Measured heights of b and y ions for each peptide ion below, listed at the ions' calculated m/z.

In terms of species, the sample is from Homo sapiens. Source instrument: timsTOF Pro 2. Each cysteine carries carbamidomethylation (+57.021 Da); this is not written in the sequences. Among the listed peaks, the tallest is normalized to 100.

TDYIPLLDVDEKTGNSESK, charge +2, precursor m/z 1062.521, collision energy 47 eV
380.145 <83%>(b3)  590.282 <100%>(b5)  621.284 <18%>(y6)  1094.496 <50%>(y10)  1145.573 <35%>(b10)

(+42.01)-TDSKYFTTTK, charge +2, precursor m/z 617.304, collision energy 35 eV
248.160 <77%>(y2)  259.092 <80%>(b2)  349.208 <8%>(y3)  450.256 <53%>(y4)  474.219 <19%>(b4)  597.324 <67%>(y5)  637.283 <71%>(b5)  760.388 <100%>(y6)
784.351 <9%>(b6)  885.399 <7%>(b7)  888.483 <37%>(y7)  975.515 <15%>(y8)  1087.494 <8%>(b9)  1090.542 <50%>(y9)

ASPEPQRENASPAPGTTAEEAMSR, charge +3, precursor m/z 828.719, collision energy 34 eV
448.217 <11%>(b8++)  505.239 <41%>(b9++)  540.757 <88%>(b10++)  575.264 <51%>(y11++)  584.273 <100%>(b11++)  593.271 <46%>(y5)  632.799 <24%>(b12++)  659.309 <22%>(y13++)
668.318 <13%>(b13++)  716.844 <11%>(b14++)  1050.492 <40%>(y20++)  1052.468 <90%>(y10)  1149.521 <41%>(y11)  1163.540 <28%>(y22++)  1167.539 <52%>(b11)  1220.558 <41%>(y12)
1317.610 <12%>(y13)  1335.629 <12%>(b13)

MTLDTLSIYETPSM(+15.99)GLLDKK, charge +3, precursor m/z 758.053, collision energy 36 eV
390.235 <100%>(y3)  461.206 <41%>(b4)  502.776 <61%>(y9++)  503.319 <42%>(y4)  553.300 <25%>(y10++)  673.424 <35%>(y6)  799.411 <21%>(y14++)  855.953 <23%>(y15++)
875.454 <9%>(b8)  906.477 <29%>(y16++)  907.492 <30%>(y8)  963.990 <10%>(y17++)  1004.544 <12%>(y9)  1020.532 <28%>(y18++)  1071.056 <74%>(y19++)  1105.592 <52%>(y10)
1234.635 <23%>(y11)  1397.698 <9%>(y12)

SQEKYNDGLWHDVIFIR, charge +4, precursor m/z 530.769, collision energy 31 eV
345.140 <10%>(b3)  435.271 <44%>(y3)  450.259 <100%>(y7++)  543.298 <25%>(y8++)  548.355 <53%>(y4)  599.840 <41%>(y9++)  628.351 <40%>(y10++)  647.424 <49%>(y5)
742.886 <48%>(y12++)  762.451 <42%>(y6)  888.465 <34%>(y14++)  899.510 <44%>(y7)  1085.589 <33%>(y8)

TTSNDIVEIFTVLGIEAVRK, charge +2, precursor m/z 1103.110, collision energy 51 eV
303.214 <78%>(y2)  473.319 <92%>(y4)  519.205 <81%>(b5)  602.362 <16%>(y5)  632.289 <40%>(b6)  731.357 <35%>(b7)  772.468 <35%>(y7)  860.400 <19%>(b8)
885.552 <16%>(y8)  973.484 <73%>(b9)  984.620 <16%>(y9)  1085.668 <100%>(y10)  1232.736 <54%>(y11)  1345.820 <16%>(y12)  1474.863 <87%>(y13)  1573.931 <63%>(y14)
1687.015 <19%>(y15)